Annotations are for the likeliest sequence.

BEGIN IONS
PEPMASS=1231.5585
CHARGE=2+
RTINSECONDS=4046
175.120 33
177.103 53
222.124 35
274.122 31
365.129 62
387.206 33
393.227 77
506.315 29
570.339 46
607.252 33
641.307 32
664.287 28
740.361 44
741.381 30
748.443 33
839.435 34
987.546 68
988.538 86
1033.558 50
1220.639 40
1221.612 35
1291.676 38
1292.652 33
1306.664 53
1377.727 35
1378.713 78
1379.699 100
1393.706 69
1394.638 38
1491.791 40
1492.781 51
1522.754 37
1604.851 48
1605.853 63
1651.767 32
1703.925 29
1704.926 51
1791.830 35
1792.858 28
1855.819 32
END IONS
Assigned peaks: 175.120 = y1 +R; 393.227 = y3 +FA; 506.315 = y4 +I; 748.443 = y6 +EL; 1033.558 = y9 +GLD; 1306.664 = y12 +GSE; 1393.706 = y13 +S; 1522.754 = y14 +E; 1651.767 = y15 +E; 1855.819 = y17 +GM[Oxidation]; 365.129 = b2 +[Carbamidomethyl]-FC[Carbamidomethyl]; 607.252 = b4 +LE; 664.287 = b5 +G; 177.103 = a1
Plausible peptides:
1. [Carbamidomethyl]-FC[Carbamidomethyl]LEGM[Oxidation]EESGSEGLDELIFAR (prob. 80%)

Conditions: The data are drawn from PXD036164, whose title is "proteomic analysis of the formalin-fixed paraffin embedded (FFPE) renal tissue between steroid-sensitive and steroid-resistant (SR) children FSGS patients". The sample was sourced from Homo sapiens. Recorded for this sample: material: kidney biopsy, formalin-fixed paraffin-embedded; clinical group: focal segmental glomerulosclerosis (children). Enzyme: trypsin. The measurements used Q Exactive HF as the mass spectrometer and HCD for fragmentation.